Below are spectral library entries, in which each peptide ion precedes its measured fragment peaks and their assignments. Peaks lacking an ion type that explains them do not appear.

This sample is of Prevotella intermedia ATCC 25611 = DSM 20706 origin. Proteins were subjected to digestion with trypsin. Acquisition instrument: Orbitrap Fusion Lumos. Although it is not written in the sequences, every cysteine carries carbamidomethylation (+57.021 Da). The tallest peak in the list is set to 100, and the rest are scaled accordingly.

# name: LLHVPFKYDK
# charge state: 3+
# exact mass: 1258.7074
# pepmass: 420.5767
m/z, abundance, annotation
110.071, 44, imm(H)
120.081, 14, imm(F)
129.102, 53, y1-18
130.086, 11, y1-17
136.076, 6, imm(Y)
147.113, 22, y1
199.181, 40, a2
209.140, 100, int. HV-28
217.134, 11, int. PF-28
223.156, 10, int. LH-28
227.175, 7, b2
237.135, 64, int. HV
245.129, 10, int. PF
251.150, 50, int. LH
262.140, 20, y2
276.171, 8, int. FK
345.187, 9, y8(3+)
346.223, 3, b3-18
350.219, 25, int. LHV
364.235, 34, b3
373.224, 19, int. PFK
382.881, 3, y9(3+)
390.209, 3, y6-18(2+)
399.214, 14, y6(2+)
407.193, 8, y3-18
425.204, 34, y3
435.308, 4, a4
439.234, 2, int. FKY
448.748, 5, y7(2+)
463.304, 10, b4
472.290, 4, int. VPFK
517.278, 8, y8(2+)
535.287, 4, y4-18
536.287, 21, int. PFKY
553.299, 23, y4
573.821, 3, y9(2+)
651.314, 24, int. PFKYD
700.367, 9, y5
779.410, 7, y6-18
797.420, 87, y6
896.488, 16, y7
Est. probability: 99%

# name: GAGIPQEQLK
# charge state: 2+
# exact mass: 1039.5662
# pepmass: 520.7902
m/z, abundance, annotation
84.080, 11, imm(K-17)
86.096, 100, imm(L/I)
101.071, 7, a2
129.066, 6, b2
129.102, 26, y1-18
130.086, 16, y1-17
147.113, 32, y1
186.087, 21, b3
260.197, 9, y2
271.177, 41, a4
299.172, 8, b4
355.161, 7, int. PQE
371.709, 15, y6(2+)
483.220, 10, int. PQEQ
596.304, 9, int. PQEQL
742.410, 88, y6
Est. probability: 99%